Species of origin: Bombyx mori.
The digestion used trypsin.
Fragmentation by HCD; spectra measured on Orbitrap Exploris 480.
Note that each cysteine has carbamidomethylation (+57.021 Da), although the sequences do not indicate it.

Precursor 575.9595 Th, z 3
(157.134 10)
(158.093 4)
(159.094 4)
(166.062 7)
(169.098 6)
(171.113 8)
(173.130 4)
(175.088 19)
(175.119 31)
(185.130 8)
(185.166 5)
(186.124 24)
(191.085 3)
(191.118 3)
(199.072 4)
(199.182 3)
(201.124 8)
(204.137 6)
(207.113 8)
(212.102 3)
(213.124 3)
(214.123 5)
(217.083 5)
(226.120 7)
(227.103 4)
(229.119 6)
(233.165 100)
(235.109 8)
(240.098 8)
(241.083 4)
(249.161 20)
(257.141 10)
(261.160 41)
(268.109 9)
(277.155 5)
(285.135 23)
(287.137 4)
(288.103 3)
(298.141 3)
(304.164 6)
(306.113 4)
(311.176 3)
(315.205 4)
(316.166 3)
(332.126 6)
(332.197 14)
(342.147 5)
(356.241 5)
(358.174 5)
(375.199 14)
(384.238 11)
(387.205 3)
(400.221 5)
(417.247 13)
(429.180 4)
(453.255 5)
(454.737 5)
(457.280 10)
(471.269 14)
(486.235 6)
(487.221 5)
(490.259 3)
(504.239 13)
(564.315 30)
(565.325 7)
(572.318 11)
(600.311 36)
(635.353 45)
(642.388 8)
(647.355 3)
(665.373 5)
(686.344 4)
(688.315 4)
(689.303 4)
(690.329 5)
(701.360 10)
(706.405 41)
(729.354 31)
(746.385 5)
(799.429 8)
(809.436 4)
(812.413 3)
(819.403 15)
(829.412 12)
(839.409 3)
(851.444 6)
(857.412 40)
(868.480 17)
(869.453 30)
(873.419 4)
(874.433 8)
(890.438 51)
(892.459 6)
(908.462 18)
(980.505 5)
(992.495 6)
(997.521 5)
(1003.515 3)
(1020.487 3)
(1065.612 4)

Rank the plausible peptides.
{"RGGLSEEQYAAFLER": "confident"}

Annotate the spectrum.
y5 (635.353) | b8 (857.412) | b6 (600.311) | y1 (175.119) | b7 (729.354) | y4 (564.315) | y7 (869.453) | b5 (471.269) | internal AFL (332.197) | y3 (417.247) | a8 (829.412) | b4 (384.238) | a6 (572.318) | a7 (701.360) | y7-H2O (851.444) | y2 (304.164) | b5-H2O (453.255) | y3-NH3 (400.221) | y8 (997.521) | a4 (356.241) | y1-NH3 (158.093) | y2-NH3 (287.137) | y8-H2O²⁺ (490.259) | b8-H2O (839.409)